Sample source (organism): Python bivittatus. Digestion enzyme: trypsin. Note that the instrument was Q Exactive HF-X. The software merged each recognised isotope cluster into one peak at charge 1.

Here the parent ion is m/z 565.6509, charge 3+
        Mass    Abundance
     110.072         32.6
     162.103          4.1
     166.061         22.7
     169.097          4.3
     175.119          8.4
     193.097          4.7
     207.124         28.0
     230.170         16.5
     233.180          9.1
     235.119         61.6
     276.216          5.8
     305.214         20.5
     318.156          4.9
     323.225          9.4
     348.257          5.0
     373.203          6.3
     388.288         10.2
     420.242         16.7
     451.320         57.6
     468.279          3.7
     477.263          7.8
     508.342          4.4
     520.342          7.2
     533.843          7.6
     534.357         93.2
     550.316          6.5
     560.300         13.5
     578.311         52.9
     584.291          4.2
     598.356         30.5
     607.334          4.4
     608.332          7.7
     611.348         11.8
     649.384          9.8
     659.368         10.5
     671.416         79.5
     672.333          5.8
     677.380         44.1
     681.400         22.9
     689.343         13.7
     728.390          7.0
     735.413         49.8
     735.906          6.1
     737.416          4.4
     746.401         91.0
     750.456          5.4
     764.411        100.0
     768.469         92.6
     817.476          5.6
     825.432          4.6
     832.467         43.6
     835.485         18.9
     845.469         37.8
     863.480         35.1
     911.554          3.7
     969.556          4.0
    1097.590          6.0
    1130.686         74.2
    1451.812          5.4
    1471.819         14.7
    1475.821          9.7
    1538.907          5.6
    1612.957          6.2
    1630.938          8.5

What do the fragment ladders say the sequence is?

In neutral form, the 3+ precursor at m/z 565.6509 has a mass of 1693.931 Da.

y ions: C-terminus first, starting mass water plus a proton (19.018):
y1 451.320: +432.302 = K(+304.21)
y2 598.356: +147.036 = M(+15.99)
y3 735.413: +137.057 = H
y4 832.467: +97.054 = P
Last y -> MH+ (whole peptide): 862.47 = an unassigned stretch

Starting from a proton (1.007), the b series reads from the N-terminus:
b1 420.242: +419.235 = possibly D, after taking off the terminal +304.21
b2 477.263: +57.021 = G
b3 578.311: +101.048 = T
b4 677.380: +99.069 = V
b5 764.411: +87.031 = S
b6 863.480: +99.069 = V
b8 1097.590: +234.110 = tentatively A + Y, or F + S, or H + P, order unknown
Remaining mass between the last b ion and MH+ - H2O: 579.34 = tentatively K(+304.21) + M(+15.99), order unknown

Putting the steps together: [419.235 Da]GTVSVPHM(ox)K(tmtpro). This is not a full sequence.

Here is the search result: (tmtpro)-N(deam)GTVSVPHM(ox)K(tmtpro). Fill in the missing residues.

419.235: (tmtpro)-N(deam), 419.234 by calculation
Whole peptide: calculated 1693.932 Da, measured 1693.931.

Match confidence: very strong, 99%
Annotated peaks: y1 (451.32); y2 (598.36); y3 (735.41); y4 (832.47); b1 (420.24); b2 (477.26); b3 (578.31); b4 (677.38); b5 (764.41); b6 (863.48); b8 (1097.59); y2-CH4SO (534.36); y3-CH4SO (671.42); y4-CH4SO (768.47); b3-H2O (560.30); b4-H2O (659.37); b5-H2O (746.40); b6-H2O (845.47); a3 (550.32); a4 (649.38); a6 (835.49); PH-CO internal (207.12); PH internal (235.12); immonium H (110.07); whole tag (305.21)